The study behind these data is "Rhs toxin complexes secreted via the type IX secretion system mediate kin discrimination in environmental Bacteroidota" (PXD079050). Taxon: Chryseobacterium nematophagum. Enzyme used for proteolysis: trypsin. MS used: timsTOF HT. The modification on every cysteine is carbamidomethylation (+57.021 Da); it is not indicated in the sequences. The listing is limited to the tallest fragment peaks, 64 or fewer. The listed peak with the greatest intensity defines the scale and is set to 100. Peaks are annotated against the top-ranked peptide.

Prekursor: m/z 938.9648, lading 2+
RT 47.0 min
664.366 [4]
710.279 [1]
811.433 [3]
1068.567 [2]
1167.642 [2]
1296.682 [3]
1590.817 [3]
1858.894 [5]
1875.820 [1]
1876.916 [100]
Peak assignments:
m/z 664.37: y(6)
m/z 811.43: y(7)
m/z 1068.57: y(9)
m/z 1167.64: y(10)
m/z 1296.68: y(11)
m/z 1590.82: y(13)
m/z 710.28: b(6)
m/z 1876.92: prec
Assignment: NGDFFEVEKFPTATFK
Estimated confidence: probable
PTMs: none; Theoretical neutral mass: 1875.9043 Da; Share of listed intensity explained: 95%; Neutral mass: 1875.915 Da; Order taken from the database: N1-D3, E8-K9, P11-K16